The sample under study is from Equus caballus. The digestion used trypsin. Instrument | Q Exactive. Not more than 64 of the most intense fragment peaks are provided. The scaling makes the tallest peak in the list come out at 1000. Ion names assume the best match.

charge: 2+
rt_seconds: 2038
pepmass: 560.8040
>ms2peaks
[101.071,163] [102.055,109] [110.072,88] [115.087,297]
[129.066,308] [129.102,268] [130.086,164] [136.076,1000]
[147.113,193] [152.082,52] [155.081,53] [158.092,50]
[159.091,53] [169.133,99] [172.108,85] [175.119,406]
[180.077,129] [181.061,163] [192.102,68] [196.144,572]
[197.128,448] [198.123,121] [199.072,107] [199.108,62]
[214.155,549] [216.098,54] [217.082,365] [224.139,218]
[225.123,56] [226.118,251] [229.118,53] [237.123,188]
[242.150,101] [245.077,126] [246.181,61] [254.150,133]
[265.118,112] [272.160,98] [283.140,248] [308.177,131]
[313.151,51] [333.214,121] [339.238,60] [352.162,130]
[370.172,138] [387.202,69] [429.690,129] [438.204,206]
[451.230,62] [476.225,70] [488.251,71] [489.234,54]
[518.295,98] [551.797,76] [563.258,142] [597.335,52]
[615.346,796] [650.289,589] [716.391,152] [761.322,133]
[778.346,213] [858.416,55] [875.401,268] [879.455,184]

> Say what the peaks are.
* 136.08 = immonium Y
* 615.35 = y6
* 214.16 = a2
* 129.10 = y1-H2O
* 283.14 = internal PGQ
* 224.14 = b2-H2O
* 147.11 = y1
* 879.46 = y8
* 130.09 = y1-NH3
* 101.07 = a1
* 716.39 = y7
* 370.17 = internal PGQS
* 308.18 = y6++
* 333.21 = y3
* 242.15 = b2
* 518.30 = y5
* 551.80 = p-H2O++
* 488.25 = b4-H2O
* 387.20 = b3-H2O
* 246.18 = y2
* 225.12 = b2-NH3
* 489.23 = b4-NH3
* 597.34 = y6-H2O

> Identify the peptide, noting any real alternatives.
QIYTPGQSVK (prob. 99%)

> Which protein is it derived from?
Alpha-2-macroglobulin (A2M, F6QAD8), residues 136 to 145.

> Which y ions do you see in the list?
y1, y2, y3, y5, y6, y7 and y8.

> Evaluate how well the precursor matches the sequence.
Taking 560.8035 as the calculated m/z, the error equals +0.9 ppm.

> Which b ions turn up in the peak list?
b2.